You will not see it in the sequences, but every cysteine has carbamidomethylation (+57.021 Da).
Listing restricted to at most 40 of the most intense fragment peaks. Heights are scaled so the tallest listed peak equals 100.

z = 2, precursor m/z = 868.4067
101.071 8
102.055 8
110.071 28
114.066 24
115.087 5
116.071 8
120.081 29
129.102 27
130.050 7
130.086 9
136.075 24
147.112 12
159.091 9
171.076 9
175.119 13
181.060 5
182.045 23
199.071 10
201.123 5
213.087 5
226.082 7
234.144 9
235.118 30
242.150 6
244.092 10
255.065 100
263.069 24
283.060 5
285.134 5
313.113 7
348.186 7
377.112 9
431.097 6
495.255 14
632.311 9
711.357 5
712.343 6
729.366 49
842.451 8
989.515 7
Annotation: 147.11 y1, 234.14 y2, 348.19 y3, 495.26 y4, 632.31 y5, 729.37 y6, 842.45 y7, 989.52 y8, 263.07 b2, 377.11 b3, 129.10 y1-H2O, 130.09 y1-NH3, 711.36 y6-H2O, 712.34 y6-NH3, 199.07 b2-CH4SO, 313.11 b3-CH4SO, 242.15 int GAL, 102.06 immonium E, 110.07 immonium H, 120.08 immonium F
Plausible peptides:
1. DM(+15.99)NEGALFLPHFNSK | 99%
Modified residues: oxidation on M2
Precursor mass error: -2.7 ppm
Backbone bonds with an ion: 10 of 14
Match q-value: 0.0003

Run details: Proteins were proteolysed with trypsin.